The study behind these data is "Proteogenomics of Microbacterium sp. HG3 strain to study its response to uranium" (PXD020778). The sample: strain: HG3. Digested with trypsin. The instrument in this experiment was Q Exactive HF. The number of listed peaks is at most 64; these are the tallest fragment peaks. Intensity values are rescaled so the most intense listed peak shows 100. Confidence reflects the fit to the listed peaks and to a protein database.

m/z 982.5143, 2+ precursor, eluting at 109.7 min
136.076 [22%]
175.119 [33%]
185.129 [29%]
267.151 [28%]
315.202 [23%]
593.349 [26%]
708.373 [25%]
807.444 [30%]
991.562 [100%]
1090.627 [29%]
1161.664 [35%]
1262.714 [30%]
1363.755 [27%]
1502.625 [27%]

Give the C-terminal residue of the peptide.
Arginine, symbol R.

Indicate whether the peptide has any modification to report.
No, nothing to report.

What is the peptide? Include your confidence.
1. ALETGETTAVALVDAYLAR: very likely, 90%

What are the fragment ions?
136.076 Imm-Y, 175.119 y_1, 185.129 b_2, 593.349 y_5, 708.373 y_6, 807.444 y_7, 991.562 y_9, 1090.627 y_10, 1161.664 y_11, 1262.714 y_12, 1363.755 y_13

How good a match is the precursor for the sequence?
The calculated m/z equals 982.5204; accordingly, the error equals -6.2 ppm.

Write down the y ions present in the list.
y1, y5, y6, y7, y9, y10, y11, y12 and y13.

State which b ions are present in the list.
b2.

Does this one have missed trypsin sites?
None.